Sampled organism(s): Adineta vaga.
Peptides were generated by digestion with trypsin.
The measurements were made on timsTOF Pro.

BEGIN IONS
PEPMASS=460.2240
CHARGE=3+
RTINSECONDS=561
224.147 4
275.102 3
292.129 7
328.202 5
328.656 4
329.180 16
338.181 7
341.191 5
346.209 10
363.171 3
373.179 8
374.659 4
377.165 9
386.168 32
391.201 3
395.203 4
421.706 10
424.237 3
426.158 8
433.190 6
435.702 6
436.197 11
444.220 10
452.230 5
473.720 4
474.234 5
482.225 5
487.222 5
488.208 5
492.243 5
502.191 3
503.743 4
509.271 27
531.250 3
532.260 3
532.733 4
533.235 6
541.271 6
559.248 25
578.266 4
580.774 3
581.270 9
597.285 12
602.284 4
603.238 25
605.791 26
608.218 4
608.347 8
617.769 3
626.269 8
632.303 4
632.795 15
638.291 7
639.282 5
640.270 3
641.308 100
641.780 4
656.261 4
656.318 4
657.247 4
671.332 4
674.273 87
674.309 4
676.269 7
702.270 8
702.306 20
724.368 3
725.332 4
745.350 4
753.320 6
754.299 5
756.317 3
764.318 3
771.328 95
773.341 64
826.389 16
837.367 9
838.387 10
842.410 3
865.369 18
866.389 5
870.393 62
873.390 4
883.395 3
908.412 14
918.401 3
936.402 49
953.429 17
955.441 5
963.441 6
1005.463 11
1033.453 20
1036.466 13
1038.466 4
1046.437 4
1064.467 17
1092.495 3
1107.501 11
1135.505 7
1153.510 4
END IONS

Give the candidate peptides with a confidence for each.
  PATRDDDVYQAK, probability 99%

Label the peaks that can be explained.
int. YQ 292.129, b6++ 328.656, y3-NH3+ 329.180, y3+ 346.209, b7-H2O++ 377.165, b7++ 386.168, int. VYQ 391.201, b8++ 435.702, int. ATRD 444.220, int. TRDD 488.208, y4-NH3+ 492.243, int. RDDD 502.191, y4+ 509.271, b5+ 541.271, b10++ 581.270, y10-NH3++ 597.285, y10++ 605.791, y5+ 608.347, y11-H2O++ 632.303, y11-NH3++ 632.795, b6-H2O+ 638.291, b6-NH3+ 639.282, y11++ 641.308, b7-H2O+ 753.320, b7-NH3+ 754.299, b7+ 771.328, y7+ 838.387, b8+ 870.393, y8-NH3+ 936.402, y8+ 953.429, a9+ 1005.463, b9+ 1033.453, y9-NH3+ 1092.495

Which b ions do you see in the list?
b5, b6, b7, b8, b9 and b10.

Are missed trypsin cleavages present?
Missed after R4; count 1.

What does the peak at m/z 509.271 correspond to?
m/z 509.271 is labelled y4+, which refers to the last 4 residues (YQAK), charge 1+.